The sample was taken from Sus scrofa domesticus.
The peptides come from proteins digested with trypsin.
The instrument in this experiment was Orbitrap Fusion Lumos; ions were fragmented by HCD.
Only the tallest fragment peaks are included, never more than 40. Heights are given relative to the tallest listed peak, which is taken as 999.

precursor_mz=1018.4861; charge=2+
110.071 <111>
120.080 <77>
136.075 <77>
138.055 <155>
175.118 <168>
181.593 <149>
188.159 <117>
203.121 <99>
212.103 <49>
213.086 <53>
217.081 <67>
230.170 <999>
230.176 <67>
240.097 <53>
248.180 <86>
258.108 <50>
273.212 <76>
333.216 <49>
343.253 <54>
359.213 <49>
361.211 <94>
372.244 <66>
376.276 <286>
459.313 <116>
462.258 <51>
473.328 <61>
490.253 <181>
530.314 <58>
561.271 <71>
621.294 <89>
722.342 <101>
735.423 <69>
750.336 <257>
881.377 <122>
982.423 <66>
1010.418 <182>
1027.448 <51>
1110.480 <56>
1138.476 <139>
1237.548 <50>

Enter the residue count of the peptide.
The peptide has 12 residues.

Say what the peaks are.
y1+ (376.276) | b1+ (361.211) | b2+ (490.253) | b3+ (621.294) | b4+ (750.336) | b5+ (881.377) | b6+ (1010.418) | b7+ (1138.476) | b8+ (1237.548) | y2-CH4SO+ (459.313) | y4-CH4SO+ (735.423) | a1+ (333.216) | a2+ (462.258) | a4+ (722.342) | a6+ (982.423) | a7+ (1110.480) | immonium F (120.080) | whole tag (230.170)

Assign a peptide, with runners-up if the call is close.
(+229.16)-MEMEMEQVFEM(+15.99)K(+229.16)
Probability: 99%

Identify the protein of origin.
Septin (SEPTIN7, F1SIK9), residues 380 to 391; number of other genes with the same peptide: 10.